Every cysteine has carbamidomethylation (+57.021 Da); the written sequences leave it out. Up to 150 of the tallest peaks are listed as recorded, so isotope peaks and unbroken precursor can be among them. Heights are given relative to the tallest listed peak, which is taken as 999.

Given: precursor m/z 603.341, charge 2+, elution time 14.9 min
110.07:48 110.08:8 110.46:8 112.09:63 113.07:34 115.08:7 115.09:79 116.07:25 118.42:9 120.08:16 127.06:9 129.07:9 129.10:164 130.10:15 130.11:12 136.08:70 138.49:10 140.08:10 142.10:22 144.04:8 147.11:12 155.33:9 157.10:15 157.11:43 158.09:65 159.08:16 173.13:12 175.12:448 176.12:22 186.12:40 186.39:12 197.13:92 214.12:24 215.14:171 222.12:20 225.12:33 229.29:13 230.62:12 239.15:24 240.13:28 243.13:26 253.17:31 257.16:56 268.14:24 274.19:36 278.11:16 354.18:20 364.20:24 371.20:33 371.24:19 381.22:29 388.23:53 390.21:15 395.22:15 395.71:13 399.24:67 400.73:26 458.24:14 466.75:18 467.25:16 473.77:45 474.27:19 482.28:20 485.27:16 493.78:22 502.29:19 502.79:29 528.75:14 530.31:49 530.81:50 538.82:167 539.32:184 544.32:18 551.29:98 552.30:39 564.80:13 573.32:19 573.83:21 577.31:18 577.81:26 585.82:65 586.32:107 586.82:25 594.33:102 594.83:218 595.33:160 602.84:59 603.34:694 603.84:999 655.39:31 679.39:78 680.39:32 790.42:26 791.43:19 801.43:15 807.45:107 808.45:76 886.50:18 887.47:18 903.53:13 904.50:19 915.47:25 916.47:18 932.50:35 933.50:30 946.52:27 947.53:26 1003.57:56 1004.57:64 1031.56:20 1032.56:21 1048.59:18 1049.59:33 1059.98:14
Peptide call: ELRQKYNVR
Est. probability: 99%
Modifications: none
Molecular formula: C52H88N18O15
Theoretical neutral mass: 1204.6677 Da
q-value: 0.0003
Observed mass: 1204.667 Da
Order taken from the database: none
Marked peaks: 112.09: R-NH3 immonium; 136.08: Y immonium; 157.11: y1-H2O; 158.09: y1-NH3; 175.12: y1; 176.12: y1 M+1; 186.12: internal-NV-CO; 214.12: internal-NV; 215.14: a2; 225.12: b2-H2O; 243.13: b2; 257.16: y2-NH3; 274.19: y2; 278.11: internal-YN; 371.20: y3-NH3; 371.24: a3; 381.22: b3-H2O; 388.23: y3; 395.71: y6-NH3++; 399.24: b3; 400.73: b6-H2O++; 458.24: b7-NH3++; 466.75: b7++; 467.25: b7++ M+1; 473.77: y7-NH3++; 474.27: y7-NH3++ M+1; 482.28: y7++; 530.31: y8-NH3++; 530.81: y8-NH3++ M+1; 538.82: y8++; 539.32: y8++ M+1; 551.29: y4; 552.30: y4 M+1; 594.33: precursor-H2O++; 594.83: precursor-NH3++; 595.33: precursor-NH3++ M+1; 603.34: precursor++; 603.84: precursor++ M+1; 655.39: b5; 679.39: y5; 680.39: y5 M+1; 790.42: y6-NH3; 791.43: y6-NH3 M+1; 801.43: b6-NH3; 807.45: y6; 808.45: y6 M+1; 904.50: a7; 915.47: b7-NH3; 916.47: b7-NH3 M+1; 932.50: b7; 933.50: b7 M+1; 946.52: y7-NH3; 947.53: y7-NH3 M+1; 1003.57: a8; 1004.57: a8 M+1; 1031.56: b8; 1032.56: b8 M+1

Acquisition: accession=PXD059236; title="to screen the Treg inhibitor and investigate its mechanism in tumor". Origin (species): Homo sapiens. Sample details: strain: HEK293T expressing RUNX1-Clu-Myc; genotype: overexpression of RUNX1-Clu-Myc; treatment: MG132 then Lanatoside C; dose: MG132 5 µM; time: MG132 1 h, then Lanatoside C 6 h. Enzyme used for proteolysis: trypsin. MS/MS on Orbitrap Fusion Lumos, fragmentation by HCD.